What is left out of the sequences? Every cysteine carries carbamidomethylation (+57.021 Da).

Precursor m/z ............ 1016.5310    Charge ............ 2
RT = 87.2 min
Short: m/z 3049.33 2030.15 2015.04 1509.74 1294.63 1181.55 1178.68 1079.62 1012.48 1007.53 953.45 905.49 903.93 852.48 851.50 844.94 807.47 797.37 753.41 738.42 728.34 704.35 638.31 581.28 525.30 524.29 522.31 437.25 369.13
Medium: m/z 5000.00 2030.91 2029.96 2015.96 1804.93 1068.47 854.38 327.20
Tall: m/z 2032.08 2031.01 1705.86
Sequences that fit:
1. NIVPVSQLLDVGCDIYAR, 0.99
Formula: C89H146N24O28S; Calculated monoisotopic mass: 2031.0459 Da; Error: +0.8 ppm; Matched intensity: 45%; Bond coverage: 10 of 17; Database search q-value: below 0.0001; Precursor neutral mass: 2031.047 Da; Residues the ladder does not order: N1-I2, P4-V5, S6-Q7, C13-D14, I15-R18
Fragment matches: y15 at 1705.86 | y16 at 1804.93 | y7 at 854.38 | y9 at 1068.47 | b3 at 327.20 | y8 at 953.45 | y10 at 1181.55 | y4 at 522.31 | b8 at 851.50 | b7 at 738.42 | int(PVSQL) at 525.30 | y11 at 1294.63 | y6 at 797.37 | y13 at 1509.74 | b11 at 1178.68 | prec-H2O++ at 1007.53 | b10 at 1079.62

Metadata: Organism(s): Adineta vaga. Experimental condition: material: whole animal soluble protein extract. Enzyme used for proteolysis: trypsin. Instrument | timsTOF Pro.